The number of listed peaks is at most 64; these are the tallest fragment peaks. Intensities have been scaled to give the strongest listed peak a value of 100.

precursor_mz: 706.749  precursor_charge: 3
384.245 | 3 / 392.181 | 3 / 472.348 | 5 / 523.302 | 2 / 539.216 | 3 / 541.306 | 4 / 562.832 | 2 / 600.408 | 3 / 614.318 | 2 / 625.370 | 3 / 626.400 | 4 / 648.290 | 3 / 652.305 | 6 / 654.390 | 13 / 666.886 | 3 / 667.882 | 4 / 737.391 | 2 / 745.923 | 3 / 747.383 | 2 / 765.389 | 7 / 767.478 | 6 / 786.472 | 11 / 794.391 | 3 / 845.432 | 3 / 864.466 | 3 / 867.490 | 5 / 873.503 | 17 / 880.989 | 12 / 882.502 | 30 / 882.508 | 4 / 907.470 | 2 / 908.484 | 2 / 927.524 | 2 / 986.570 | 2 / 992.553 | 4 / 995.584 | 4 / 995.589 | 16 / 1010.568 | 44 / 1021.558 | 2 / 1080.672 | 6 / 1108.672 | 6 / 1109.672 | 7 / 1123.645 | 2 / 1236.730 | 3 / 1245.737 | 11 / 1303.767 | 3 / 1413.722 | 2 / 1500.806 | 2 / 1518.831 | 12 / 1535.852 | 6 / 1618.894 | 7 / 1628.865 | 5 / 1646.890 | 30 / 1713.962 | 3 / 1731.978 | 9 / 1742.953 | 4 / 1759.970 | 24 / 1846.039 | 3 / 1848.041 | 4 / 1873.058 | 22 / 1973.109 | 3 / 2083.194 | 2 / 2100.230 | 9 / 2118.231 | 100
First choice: LRPSSIIDIIHSGEQLLVK
Posterior probability: 99%
Mods: none; Monoisotopic mass: 2117.2208 Da; Share of listed intensity explained: 79%; Bonds covered: 13 of 18; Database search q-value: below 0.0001; Observed mass: 2117.225 Da; Residues whose order the peaks leave open: L1-S5, G13-E14
Ions assigned:
2118.231 → precursor
1010.568 → y9
882.502 → b8
1646.890 → b15
1759.970 → b16
1873.058 → b17
873.503 → y8
995.589 → b9
654.390 → b6
1518.831 → b14
786.472 → y7
1245.737 → b11
1731.978 → a16
1618.894 → a15
1109.672 → b10 isotope
1108.672 → b10
767.478 → b7
1080.672 → a10
867.490 → y16-H2O²⁺
1628.865 → b15-H2O
472.348 → y4
626.400 → a6
541.306 → b5
1742.953 → b16-NH3
992.553 → y9-H2O
666.886 → b12²⁺
384.245 → b7²⁺
600.408 → y5
1236.730 → y11
1123.645 → y10
986.570 → b18²⁺
523.302 → b5-H2O
1500.806 → b14-H2O

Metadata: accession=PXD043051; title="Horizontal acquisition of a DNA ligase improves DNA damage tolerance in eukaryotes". The sample was taken from Adineta vaga. The sample: material: whole animal soluble protein extract. enzyme=trypsin. The instrument used was timsTOF Pro.